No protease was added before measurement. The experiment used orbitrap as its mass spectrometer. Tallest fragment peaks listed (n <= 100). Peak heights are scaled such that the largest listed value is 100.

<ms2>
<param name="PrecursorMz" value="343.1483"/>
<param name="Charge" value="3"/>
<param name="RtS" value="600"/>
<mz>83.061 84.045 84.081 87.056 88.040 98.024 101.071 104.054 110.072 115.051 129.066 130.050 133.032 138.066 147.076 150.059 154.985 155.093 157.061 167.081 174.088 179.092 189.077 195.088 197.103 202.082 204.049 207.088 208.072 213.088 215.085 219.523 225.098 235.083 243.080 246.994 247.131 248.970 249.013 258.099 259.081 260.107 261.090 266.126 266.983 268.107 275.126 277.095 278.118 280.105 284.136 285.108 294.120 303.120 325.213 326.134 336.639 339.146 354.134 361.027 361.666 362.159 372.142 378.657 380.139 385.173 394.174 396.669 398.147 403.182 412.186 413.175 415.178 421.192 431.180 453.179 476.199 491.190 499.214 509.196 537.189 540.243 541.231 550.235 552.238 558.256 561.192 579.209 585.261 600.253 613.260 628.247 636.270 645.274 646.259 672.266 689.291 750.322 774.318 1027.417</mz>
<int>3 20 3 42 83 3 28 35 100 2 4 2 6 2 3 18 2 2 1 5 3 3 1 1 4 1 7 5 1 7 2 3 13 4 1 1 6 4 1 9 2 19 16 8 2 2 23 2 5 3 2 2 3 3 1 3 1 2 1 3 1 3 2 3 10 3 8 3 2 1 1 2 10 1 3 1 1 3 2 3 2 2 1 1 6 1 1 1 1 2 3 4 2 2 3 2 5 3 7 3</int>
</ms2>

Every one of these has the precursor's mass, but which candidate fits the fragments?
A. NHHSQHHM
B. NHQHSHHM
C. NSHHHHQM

C

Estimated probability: 0.99
Matched peaks: Q-17 immonium at 84.045 | a1 at 87.056 | Q immonium at 101.071 | M immonium at 104.054 | H immonium at 110.072 | y1 at 150.059 | a2 at 174.088 | b2 at 202.082 | y2-18 at 260.107 | y2-17 at 261.090 | y4-17(2+) at 268.107 | y2 at 278.118 | y5-17(2+) at 336.639 | b3 at 339.146 | int SHH at 362.159 | y3-17 at 398.147 | int HHQ at 403.182 | int HHH at 412.186 | y3 at 415.178 | b7-17(2+) at 431.180 | b4 at 476.199 | int SHHH at 499.214 | int HHHQ at 540.243 | y4 at 552.238 | a5 at 585.261 | b5 at 613.260 | y5-17 at 672.266 | y5 at 689.291 | b6 at 750.322